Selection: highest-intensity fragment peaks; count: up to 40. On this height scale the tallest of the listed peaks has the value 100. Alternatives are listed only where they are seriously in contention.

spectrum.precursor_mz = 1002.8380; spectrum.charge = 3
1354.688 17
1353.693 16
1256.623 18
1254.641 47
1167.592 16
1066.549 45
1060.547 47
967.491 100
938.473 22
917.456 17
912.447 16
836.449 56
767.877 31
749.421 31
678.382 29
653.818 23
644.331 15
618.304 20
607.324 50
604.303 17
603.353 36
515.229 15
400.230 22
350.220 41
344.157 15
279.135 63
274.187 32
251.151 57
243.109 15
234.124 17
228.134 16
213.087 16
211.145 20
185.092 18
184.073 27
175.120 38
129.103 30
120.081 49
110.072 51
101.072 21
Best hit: LGFEPRPDWHALDLEGLPAFTPSADVR
Certainty: fairly confident
Modified residues: none; Theoretical neutral mass: 3005.5036 Da; Precursor error: -3.8 ppm; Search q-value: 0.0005; Protein: CCAAT-box-binding transcription factor (NCU09894, Q7S205); Location: 269-295; Protein's organism: Neurospora crassa; Observed mass: 3005.492 Da; Stretches of unproven order: L1-D8, W9-H10, L12-D13, L14-G16, P18-T21, P22-D25
Peak identities:
175.12 y1
274.19 y2
644.33 y6
1060.55 y10
912.45 b8
618.30 b10(2+)
653.82 b11(2+)
767.88 b13(2+)
917.46 b16(2+)
607.32 y12-17(2+)
110.07 Imm-H
120.08 Imm-F

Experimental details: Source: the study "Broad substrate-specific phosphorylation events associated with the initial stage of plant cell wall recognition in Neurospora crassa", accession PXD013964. The biological source of the sample is Neurospora crassa. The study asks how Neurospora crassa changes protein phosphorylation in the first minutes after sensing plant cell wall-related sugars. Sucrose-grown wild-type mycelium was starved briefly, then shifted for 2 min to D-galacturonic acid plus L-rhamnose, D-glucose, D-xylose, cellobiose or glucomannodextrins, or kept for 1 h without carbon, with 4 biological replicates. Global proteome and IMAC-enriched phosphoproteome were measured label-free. Experimental condition: strain: FGSC 2489; genotype: wild type; medium: Vogel's salts, pre-grown on 2% sucrose; treatment: D-xylose; dose: 2 mM; time: 2 minute. Enzymatic digestion was performed using trypsin. Analysis was carried out on Q Exactive.